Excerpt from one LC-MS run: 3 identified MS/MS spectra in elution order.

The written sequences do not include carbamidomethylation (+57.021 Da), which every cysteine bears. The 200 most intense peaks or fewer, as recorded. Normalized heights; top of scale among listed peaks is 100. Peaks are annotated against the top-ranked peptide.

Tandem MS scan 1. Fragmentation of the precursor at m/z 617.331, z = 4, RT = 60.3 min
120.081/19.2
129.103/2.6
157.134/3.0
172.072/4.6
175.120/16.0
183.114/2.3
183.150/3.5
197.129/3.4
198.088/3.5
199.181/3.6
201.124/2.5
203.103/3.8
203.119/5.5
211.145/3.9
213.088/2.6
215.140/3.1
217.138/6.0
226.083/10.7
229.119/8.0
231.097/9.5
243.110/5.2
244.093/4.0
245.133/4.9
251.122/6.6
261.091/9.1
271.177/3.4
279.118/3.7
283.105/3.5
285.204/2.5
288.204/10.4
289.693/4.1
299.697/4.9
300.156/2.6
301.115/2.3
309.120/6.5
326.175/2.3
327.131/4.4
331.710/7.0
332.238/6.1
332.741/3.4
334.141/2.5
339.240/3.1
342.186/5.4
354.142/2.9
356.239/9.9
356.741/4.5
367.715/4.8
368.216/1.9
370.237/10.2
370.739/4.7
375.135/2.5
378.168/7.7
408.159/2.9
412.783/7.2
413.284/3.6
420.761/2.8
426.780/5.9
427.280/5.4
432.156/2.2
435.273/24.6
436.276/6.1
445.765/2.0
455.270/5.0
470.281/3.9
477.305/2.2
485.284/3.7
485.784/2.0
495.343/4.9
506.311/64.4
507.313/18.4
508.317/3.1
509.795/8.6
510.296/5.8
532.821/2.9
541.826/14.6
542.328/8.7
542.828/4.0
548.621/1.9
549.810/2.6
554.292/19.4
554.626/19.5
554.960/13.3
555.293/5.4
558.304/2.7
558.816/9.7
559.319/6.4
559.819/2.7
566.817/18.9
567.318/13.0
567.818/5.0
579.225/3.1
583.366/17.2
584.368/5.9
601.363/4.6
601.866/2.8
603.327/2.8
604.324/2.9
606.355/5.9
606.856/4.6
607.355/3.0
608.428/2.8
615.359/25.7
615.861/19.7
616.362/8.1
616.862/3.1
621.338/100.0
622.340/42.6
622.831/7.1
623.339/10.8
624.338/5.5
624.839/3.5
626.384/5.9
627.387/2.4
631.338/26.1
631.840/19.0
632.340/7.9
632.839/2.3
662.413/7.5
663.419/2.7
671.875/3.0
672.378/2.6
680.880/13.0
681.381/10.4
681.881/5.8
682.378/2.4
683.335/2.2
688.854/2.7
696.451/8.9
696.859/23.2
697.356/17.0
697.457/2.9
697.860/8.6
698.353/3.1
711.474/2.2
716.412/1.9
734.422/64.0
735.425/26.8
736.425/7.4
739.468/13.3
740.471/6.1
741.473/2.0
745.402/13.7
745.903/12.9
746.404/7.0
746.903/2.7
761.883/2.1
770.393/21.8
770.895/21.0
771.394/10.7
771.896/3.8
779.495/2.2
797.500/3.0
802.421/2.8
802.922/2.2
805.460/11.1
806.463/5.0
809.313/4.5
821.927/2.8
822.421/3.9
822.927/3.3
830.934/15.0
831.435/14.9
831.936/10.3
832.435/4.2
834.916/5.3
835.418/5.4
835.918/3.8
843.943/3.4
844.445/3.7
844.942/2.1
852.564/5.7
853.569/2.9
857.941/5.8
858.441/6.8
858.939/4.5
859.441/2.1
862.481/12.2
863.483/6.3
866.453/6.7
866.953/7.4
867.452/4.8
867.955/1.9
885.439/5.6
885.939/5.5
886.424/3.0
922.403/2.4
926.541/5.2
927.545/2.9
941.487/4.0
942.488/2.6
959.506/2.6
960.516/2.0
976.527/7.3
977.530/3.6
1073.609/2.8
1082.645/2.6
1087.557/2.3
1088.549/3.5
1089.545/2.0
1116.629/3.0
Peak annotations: 175.120 [y1] | 288.204 [y2] | 435.273 [y3] | 506.311 [y4] | 621.338 [y5] | 734.422 [y6] | 367.715 [y6 2+] | 805.460 [y7] | 862.481 [y8] | 976.527 [y9] | 285.204 [b2] | 495.343 [b4] | 626.384 [b5] | 739.468 [b6] | 370.237 [b6 2+] | 426.780 [b7 2+] | 477.305 [b8 2+] | 1082.645 [b9] | 541.826 [b9 2+] | 615.359 [b10 2+] | 680.880 [b11 2+] | 745.402 [b12 2+] | 802.421 [b13 2+] | 830.934 [b14 2+] | 554.292 [b14 3+] | 866.453 [b15 2+] | 271.177 [y2-NH3] | 603.327 [y5-H2O] | 716.412 [y6-H2O] | 959.506 [y9-NH3] | 1087.557 [y10-H2O] | 1088.549 [y10-NH3] | 683.335 [y12-H2O 2+] | 532.821 [b9-H2O 2+] | 606.355 [b10-H2O 2+] | 671.875 [b11-H2O 2+] | 821.927 [b14-H2O 2+] | 822.421 [b14-NH3 2+] | 857.941 [b15-NH3 2+] | 711.474 [a6] | 172.072 [NG internal] | 183.150 [PI-CO internal] | 197.129 [IT-H2O internal] | 201.124 [LD-CO internal] | 203.103 [TE-CO internal] | 211.145 [PI internal] | 213.088 [TE-H2O internal] | 215.140 [IT internal] | 217.138 [IM-CO internal] | 226.083 [EN-H2O internal] | 229.119 [LD internal] | 231.097 [TE internal] | 243.110 [NGA internal] | 244.093 [EN internal] | 245.133 [IM internal] | 251.122 [FM-CO internal] | 261.091 [ME internal] | 279.118 [FM internal] | 283.105 [ENG-H2O internal] | 300.156 [ALD internal] | 301.115 [ENG internal] | 334.141 [DAF internal] | 339.240 [KPI internal] | 342.186 [PIM internal] | 375.135 [MEN internal] | 378.168 [TEF internal] | 408.159 [EFM internal] | 432.156 [MENG internal] | 455.270 [PIMI internal] | 470.281 [KPIM internal] | 120.081 [F immonium] | 368.216 [y6 2+ isotope] | 370.739 [b6 2+ isotope] | 427.280 [b7 2+ isotope] | 436.276 [y3 isotope] | 507.313 [y4 isotope] | 508.317 [y4 2nd isotope] | 542.328 [b9 2+ isotope] | 542.828 [b9 2+ 2nd isotope] | 554.626 [b14 3+ isotope] | 554.960 [b14 3+ 2nd isotope] | 555.293 [b14 3+ 3rd isotope] | 606.856 [b10-H2O 2+ isotope] | 607.355 [b10-H2O 2+ 2nd isotope] | 615.861 [b10 2+ isotope] | 616.362 [b10 2+ 2nd isotope] | 616.862 [b10 2+ 3rd isotope] | 622.340 [y5 isotope] | 623.339 [y5 2nd isotope] | 624.338 [y5 3rd isotope] | 627.387 [b5 isotope] | 672.378 [b11-H2O 2+ isotope] | 681.381 [b11 2+ isotope] | 681.881 [b11 2+ 2nd isotope] | 682.378 [b11 2+ 3rd isotope] | 735.425 [y6 isotope] | 736.425 [y6 2nd isotope] | 740.471 [b6 isotope] | 741.473 [b6 2nd isotope] | 745.903 [b12 2+ isotope] | 746.404 [b12 2+ 2nd isotope] | 746.903 [b12 2+ 3rd isotope] | 802.922 [b13 2+ isotope] | 806.463 [y7 isotope] | 822.927 [b14-NH3 2+ isotope] | 831.435 [b14 2+ isotope] | 831.936 [b14 2+ 2nd isotope] | 832.435 [b14 2+ 3rd isotope] | 858.441 [b15-NH3 2+ isotope] | 858.939 [b15-NH3 2+ 2nd isotope] | 859.441 [b15-NH3 2+ 3rd isotope] | 863.483 [y8 isotope] | 866.953 [b15 2+ isotope] | 867.452 [b15 2+ 2nd isotope] | 867.955 [b15 2+ 3rd isotope] | 960.516 [y9-NH3 isotope] | 977.530 [y9 isotope] | 1089.545 [y10-NH3 isotope]
Ranking:
#1 RKPIMIITEFMENGALDAFLR via the M+1 peak, probability 90%
Modified residues: none
Calculated mass: 2464.2971 Da
Backbone bonds with an ion: 18 of 20

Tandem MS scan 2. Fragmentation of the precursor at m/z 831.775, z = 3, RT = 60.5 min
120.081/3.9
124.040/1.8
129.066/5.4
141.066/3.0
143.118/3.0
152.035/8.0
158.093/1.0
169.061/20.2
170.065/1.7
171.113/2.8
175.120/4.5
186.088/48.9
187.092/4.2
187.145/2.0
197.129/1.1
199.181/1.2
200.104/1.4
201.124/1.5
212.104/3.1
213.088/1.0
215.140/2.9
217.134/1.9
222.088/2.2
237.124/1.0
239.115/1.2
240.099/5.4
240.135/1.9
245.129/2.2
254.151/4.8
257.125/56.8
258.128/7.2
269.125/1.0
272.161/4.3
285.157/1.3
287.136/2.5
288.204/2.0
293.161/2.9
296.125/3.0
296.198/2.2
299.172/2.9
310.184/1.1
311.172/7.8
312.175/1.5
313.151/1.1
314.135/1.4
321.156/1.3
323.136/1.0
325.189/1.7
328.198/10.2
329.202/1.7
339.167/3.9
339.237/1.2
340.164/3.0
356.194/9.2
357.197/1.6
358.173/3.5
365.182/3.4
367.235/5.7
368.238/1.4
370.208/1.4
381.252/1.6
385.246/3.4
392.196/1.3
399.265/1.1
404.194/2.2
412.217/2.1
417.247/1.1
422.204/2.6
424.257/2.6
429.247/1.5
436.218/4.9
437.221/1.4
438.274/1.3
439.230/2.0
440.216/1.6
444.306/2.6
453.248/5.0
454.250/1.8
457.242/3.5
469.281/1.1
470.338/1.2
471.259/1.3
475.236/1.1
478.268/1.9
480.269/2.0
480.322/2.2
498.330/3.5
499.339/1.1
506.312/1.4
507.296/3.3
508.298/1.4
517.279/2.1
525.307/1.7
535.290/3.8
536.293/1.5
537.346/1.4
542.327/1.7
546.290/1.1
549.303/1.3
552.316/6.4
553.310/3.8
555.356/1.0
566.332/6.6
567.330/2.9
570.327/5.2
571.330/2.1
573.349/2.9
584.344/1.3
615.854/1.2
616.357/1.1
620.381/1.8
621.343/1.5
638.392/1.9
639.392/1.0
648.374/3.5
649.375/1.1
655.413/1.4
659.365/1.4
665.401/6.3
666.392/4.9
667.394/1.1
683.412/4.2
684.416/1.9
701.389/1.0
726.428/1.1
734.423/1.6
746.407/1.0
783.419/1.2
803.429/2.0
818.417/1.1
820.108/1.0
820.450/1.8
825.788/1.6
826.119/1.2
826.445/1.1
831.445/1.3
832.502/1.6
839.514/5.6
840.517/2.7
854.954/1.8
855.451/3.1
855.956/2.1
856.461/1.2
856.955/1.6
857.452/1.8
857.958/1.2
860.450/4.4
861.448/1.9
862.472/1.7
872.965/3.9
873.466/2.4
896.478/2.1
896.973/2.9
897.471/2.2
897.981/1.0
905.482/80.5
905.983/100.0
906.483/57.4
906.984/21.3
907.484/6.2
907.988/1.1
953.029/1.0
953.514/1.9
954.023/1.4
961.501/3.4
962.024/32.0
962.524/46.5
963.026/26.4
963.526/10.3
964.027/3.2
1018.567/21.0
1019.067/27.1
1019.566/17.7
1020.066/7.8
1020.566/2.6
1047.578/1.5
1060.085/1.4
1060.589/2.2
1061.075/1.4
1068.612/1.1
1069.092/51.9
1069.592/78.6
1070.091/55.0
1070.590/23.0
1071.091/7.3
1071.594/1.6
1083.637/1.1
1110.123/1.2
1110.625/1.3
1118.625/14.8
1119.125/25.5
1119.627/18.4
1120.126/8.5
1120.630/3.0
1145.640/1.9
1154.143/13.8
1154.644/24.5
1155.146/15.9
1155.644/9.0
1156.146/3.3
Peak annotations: 175.120 [y1] | 444.306 [y3] | 573.349 [y4] | 480.269 [y8 2+] | 659.365 [y12 2+] | 783.419 [y14 2+] | 905.482 [y16 2+] | 962.024 [y17 2+] | 1018.567 [y18 2+] | 1069.092 [y19 2+] | 1118.625 [y20 2+] | 1154.143 [y21 2+] | 186.088 [b2] | 257.125 [b3] | 356.194 [b4] | 457.242 [b5] | 570.327 [b6] | 683.412 [b7] | 471.259 [y8-H2O 2+] | 896.478 [y16-H2O 2+] | 896.973 [y16-NH3 2+] | 953.514 [y17-NH3 2+] | 1060.085 [y19-H2O 2+] | 1145.640 [y21-NH3 2+] | 169.061 [b2-NH3] | 239.115 [b3-H2O] | 240.099 [b3-NH3] | 339.167 [b4-NH3] | 439.230 [b5-H2O] | 440.216 [b5-NH3] | 552.316 [b6-H2O] | 665.401 [b7-H2O] | 158.093 [a2] | 328.198 [a4] | 429.247 [a5] | 655.413 [a7] | 825.788 [parent-NH3 3+] | 143.118 [AV-CO internal] | 171.113 [AV internal] | 187.145 [TL-CO internal] | 197.129 [TL-H2O internal] | 200.104 [QA internal] | 201.124 [VT internal] | 215.140 [TL internal] | 217.134 [PF-CO internal] | 245.129 [PF internal] | 254.151 [AVT-H2O internal] | 272.161 [AVT internal] | 299.172 [QAV internal] | 385.246 [AVTL internal] | 392.196 [PFF internal] | 120.081 [F immonium] | 170.065 [b2-NH3 isotope] | 187.092 [b2 isotope] | 258.128 [b3 isotope] | 329.202 [a4 isotope] | 357.197 [b4 isotope] | 571.330 [b6 isotope] | 684.416 [b7 isotope] | 826.119 [parent-NH3 3+ isotope] | 897.471 [y16-NH3 2+ isotope] | 905.983 [y16 2+ isotope] | 906.483 [y16 2+ 2nd isotope] | 906.984 [y16 2+ 3rd isotope] | 954.023 [y17-NH3 2+ isotope] | 962.524 [y17 2+ isotope] | 963.026 [y17 2+ 2nd isotope] | 963.526 [y17 2+ 3rd isotope] | 1019.067 [y18 2+ isotope] | 1019.566 [y18 2+ 2nd isotope] | 1020.066 [y18 2+ 3rd isotope] | 1060.589 [y19-H2O 2+ isotope] | 1069.592 [y19 2+ isotope] | 1070.091 [y19 2+ 2nd isotope] | 1070.590 [y19 2+ 3rd isotope] | 1119.125 [y20 2+ isotope] | 1119.627 [y20 2+ 2nd isotope] | 1120.126 [y20 2+ 3rd isotope] | 1154.644 [y21 2+ isotope] | 1155.146 [y21 2+ 2nd isotope] | 1155.644 [y21 2+ 3rd isotope]
Ranking:
#1 GQAVTLLPFFTSLTGGSLEELRR via the M+1 peak, probability 90%
Modified residues: none
Calculated mass: 2491.3435 Da
Backbone bonds with an ion: 12 of 22

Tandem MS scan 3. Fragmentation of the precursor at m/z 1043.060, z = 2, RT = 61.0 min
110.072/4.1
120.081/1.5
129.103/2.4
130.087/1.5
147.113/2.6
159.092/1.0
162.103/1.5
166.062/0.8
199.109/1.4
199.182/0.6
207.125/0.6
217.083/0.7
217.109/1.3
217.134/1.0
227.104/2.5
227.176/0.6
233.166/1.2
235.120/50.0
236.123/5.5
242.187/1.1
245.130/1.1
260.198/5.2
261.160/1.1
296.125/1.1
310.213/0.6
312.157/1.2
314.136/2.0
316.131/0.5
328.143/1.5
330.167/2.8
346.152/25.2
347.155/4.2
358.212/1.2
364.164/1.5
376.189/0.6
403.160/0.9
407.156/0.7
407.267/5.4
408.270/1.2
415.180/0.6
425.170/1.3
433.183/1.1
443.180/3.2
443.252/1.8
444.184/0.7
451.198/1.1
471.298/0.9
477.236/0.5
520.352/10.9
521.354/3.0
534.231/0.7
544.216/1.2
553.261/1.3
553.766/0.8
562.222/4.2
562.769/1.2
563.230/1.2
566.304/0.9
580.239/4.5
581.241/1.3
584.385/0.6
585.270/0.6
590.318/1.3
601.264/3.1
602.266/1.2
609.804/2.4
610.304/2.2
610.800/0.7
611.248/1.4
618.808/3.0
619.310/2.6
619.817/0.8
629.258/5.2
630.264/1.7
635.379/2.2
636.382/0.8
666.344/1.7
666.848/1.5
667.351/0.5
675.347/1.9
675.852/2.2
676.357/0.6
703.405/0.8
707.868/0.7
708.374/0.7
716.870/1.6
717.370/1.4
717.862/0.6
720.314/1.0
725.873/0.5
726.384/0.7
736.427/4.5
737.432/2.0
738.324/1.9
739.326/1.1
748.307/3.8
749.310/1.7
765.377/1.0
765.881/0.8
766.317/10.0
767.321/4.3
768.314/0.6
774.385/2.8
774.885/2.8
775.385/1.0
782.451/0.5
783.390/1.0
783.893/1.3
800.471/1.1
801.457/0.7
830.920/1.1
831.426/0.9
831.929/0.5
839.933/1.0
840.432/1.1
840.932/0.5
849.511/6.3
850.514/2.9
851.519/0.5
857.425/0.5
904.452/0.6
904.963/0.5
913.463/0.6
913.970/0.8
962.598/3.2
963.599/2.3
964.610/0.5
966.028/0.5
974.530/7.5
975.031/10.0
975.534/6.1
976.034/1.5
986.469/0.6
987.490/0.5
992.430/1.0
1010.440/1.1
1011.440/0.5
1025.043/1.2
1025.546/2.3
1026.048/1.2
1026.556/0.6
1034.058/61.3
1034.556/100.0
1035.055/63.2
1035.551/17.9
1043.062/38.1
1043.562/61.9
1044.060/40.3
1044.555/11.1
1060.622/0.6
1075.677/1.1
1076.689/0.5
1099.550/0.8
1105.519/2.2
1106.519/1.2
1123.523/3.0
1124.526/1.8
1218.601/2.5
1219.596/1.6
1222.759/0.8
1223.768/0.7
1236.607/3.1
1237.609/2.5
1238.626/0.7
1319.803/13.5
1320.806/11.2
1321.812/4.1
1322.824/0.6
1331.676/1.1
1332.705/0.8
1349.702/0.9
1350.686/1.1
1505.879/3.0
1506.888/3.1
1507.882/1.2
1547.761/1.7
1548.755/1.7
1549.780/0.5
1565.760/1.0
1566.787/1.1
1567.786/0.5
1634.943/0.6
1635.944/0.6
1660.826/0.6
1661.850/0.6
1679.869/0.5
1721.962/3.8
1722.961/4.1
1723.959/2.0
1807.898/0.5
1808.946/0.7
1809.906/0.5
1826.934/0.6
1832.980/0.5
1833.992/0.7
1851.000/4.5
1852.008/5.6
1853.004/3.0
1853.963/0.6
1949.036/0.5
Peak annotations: 147.113 [y1] | 260.198 [y2] | 407.267 [y3] | 520.352 [y4] | 635.379 [y5] | 736.427 [y6] | 849.511 [y7] | 962.598 [y8] | 1075.677 [y9] | 1222.759 [y10] | 1319.803 [y11] | 1505.879 [y12] | 1721.962 [y14] | 1851.000 [y15] | 974.530 [y16 2+] | 235.120 [b2] | 364.164 [b3] | 451.198 [b4] | 580.239 [b5] | 766.317 [b6] | 1010.440 [b8] | 1123.523 [b9] | 1236.607 [b10] | 618.808 [b10 2+] | 1349.702 [b11] | 675.347 [b11 2+] | 725.873 [b12 2+] | 1565.760 [b13] | 783.390 [b13 2+] | 839.933 [b14 2+] | 913.463 [b15 2+] | 129.103 [y1-H2O] | 130.087 [y1-NH3] | 242.187 [y2-H2O] | 1832.980 [y15-H2O] | 217.109 [b2-H2O] | 346.152 [b3-H2O] | 433.183 [b4-H2O] | 562.222 [b5-H2O] | 748.307 [b6-H2O] | 992.430 [b8-H2O] | 1105.519 [b9-H2O] | 553.261 [b9-H2O 2+] | 1218.601 [b10-H2O] | 609.804 [b10-H2O 2+] | 1331.676 [b11-H2O] | 666.344 [b11-H2O 2+] | 716.870 [b12-H2O 2+] | 1547.761 [b13-H2O] | 774.385 [b13-H2O 2+] | 830.920 [b14-H2O 2+] | 1807.898 [b15-H2O] | 904.452 [b15-H2O 2+] | 207.125 [a2] | 738.324 [a6] | 1034.058 [parent-H2O 2+] | 1034.556 [parent-NH3 2+] | 1043.062 [parent 2+] | 199.109 [PE-CO internal] | 199.182 [LI-CO internal] | 217.083 [ES internal] | 217.134 [PF-CO internal] | 227.104 [PE internal] | 227.176 [LI internal] | 233.166 [FL-CO internal] | 245.130 [PF internal] | 261.160 [FL internal] | 296.125 [PES-H2O internal] | 312.157 [ITD-H2O internal] | 314.136 [PES internal] | 316.131 [EW internal] | 330.167 [ITD internal] | 358.212 [PFL internal] | 376.189 [DLF internal] | 403.160 [SEW internal] | 443.180 [PESE internal] | 443.252 [IITD internal] | 471.298 [PFLI internal] | 477.236 [TDLF internal] | 584.385 [PFLII internal] | 629.258 [PESEW internal] | 110.072 [H immonium] | 120.081 [F immonium] | 159.092 [W immonium] | 236.123 [b2 isotope] | 347.155 [b3-H2O isotope] | 408.270 [y3 isotope] | 444.184 [PESE internal isotope] | 521.354 [y4 isotope] | 553.766 [b9-H2O 2+ isotope] | 563.230 [b5-H2O isotope] | 581.241 [b5 isotope] | 610.304 [b10-H2O 2+ isotope] | 610.800 [b10-H2O 2+ 2nd isotope] | 619.310 [b10 2+ isotope] | 619.817 [b10 2+ 2nd isotope] | 630.264 [PESEW internal isotope] | 636.382 [y5 isotope] | 666.848 [b11-H2O 2+ isotope] | 667.351 [b11-H2O 2+ 2nd isotope] | 675.852 [b11 2+ isotope] | 676.357 [b11 2+ 2nd isotope] | 717.370 [b12-H2O 2+ isotope] | 737.432 [y6 isotope] | 739.326 [a6 isotope] | 749.310 [b6-H2O isotope] | 767.321 [b6 isotope] | 774.885 [b13-H2O 2+ isotope] | 775.385 [b13-H2O 2+ 2nd isotope] | 783.893 [b13 2+ isotope] | 831.426 [b14-H2O 2+ isotope] | 831.929 [b14-H2O 2+ 2nd isotope] | 840.432 [b14 2+ isotope] | 840.932 [b14 2+ 2nd isotope] | 850.514 [y7 isotope] | 851.519 [y7 2nd isotope] | 913.970 [b15 2+ isotope] | 963.599 [y8 isotope] | 964.610 [y8 2nd isotope] | 975.031 [y16 2+ isotope] | 975.534 [y16 2+ 2nd isotope] | 976.034 [y16 2+ 3rd isotope] | 1011.440 [b8 isotope] | 1035.055 [parent-NH3 2+ isotope] | 1035.551 [parent-NH3 2+ 2nd isotope] | 1043.562 [parent 2+ isotope] | 1044.060 [parent 2+ 2nd isotope] | 1044.555 [parent 2+ 3rd isotope] | 1076.689 [y9 isotope] | 1106.519 [b9-H2O isotope] | 1124.526 [b9 isotope] | 1219.596 [b10-H2O isotope] | 1223.768 [y10 isotope] | 1237.609 [b10 isotope] | 1320.806 [y11 isotope] | 1321.812 [y11 2nd isotope] | 1322.824 [y11 3rd isotope] | 1506.888 [y12 isotope] | 1507.882 [y12 2nd isotope] | 1548.755 [b13-H2O isotope] | 1722.961 [y14 isotope] | 1723.959 [y14 2nd isotope] | 1833.992 [y15-H2O isotope] | 1852.008 [y15 isotope] | 1853.004 [y15 2nd isotope]
Ranking:
#1 HPESEWPFLIITDLFLK, probability 99%
Modified residues: none
Calculated mass: 2084.0983 Da
Backbone bonds with an ion: 16 of 16

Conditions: This one is from Homo sapiens. The digestion used trypsin. Fragmentation by HCD.